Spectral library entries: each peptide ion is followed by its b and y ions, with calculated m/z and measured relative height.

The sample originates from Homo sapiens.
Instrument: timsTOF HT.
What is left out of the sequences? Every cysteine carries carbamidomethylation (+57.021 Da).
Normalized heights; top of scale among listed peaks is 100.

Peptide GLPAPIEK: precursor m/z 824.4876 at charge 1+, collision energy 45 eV
> 268.166	38 [b3]
> 436.255	38 [b5]
> 486.292	100 [y4]
> 549.340	24 [b6]
> 557.329	64 [y5]
> 654.382	95 [y6]
> 678.382	46 [b7]
> 767.466	22 [y7]

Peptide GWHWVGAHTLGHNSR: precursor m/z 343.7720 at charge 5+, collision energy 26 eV
> 257.130	100 [y4 2+]
> 262.151	78 [y2]
> 376.194	69 [y3]
> 381.167	86 [b3]
> 461.236	73 [y8 2+]
> 466.220	84 [b8 2+]
> 513.253	88 [y4]
> 570.274	57 [y5]
> 666.315	41 [b5]
> 683.358	62 [y6]
> 784.406	57 [y7]

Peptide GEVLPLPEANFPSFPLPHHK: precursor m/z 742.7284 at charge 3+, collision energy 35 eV
> 187.071	4 [b2]
> 259.645	3 [y4 2+]
> 284.172	7 [y2]
> 286.140	57 [b3]
> 364.714	10 [y6 2+]
> 399.224	14 [b4]
> 421.231	10 [y3]
> 438.248	9 [y7 2+]
> 481.764	2 [y8 2+]
> 496.277	10 [b5]
> 518.283	52 [y4]
> 530.290	8 [y9 2+]
> 603.825	4 [y10 2+]
> 609.361	12 [b6]
> 631.367	6 [y5]
> 660.846	3 [y11 2+]
> 696.365	13 [y12 2+]
> 706.413	2 [b7]
> 728.420	41 [y6]
> 760.886	2 [y13 2+]
> 809.412	83 [y14 2+]
> 835.456	3 [b8]
> 865.954	12 [y15 2+]
> 875.489	14 [y7]
> 906.493	3 [b9]
> 914.481	100 [y16 2+]
> 962.521	8 [y8]
> 971.023	19 [y17 2+]
> 972.007	3 [b18 2+]
> 1020.536	5 [b10]
> 1020.557	7 [y18 2+]
> 1040.536	2 [b19 2+]
> 1059.573	54 [y9]
> 1167.604	3 [b11]
> 1206.642	4 [y10]
> 1264.657	2 [b12]
> 1320.685	8 [y11]
> 1351.689	3 [b13]
> 1391.722	2 [y12]
> 1520.765	2 [y13]
> 1617.817	5 [y14]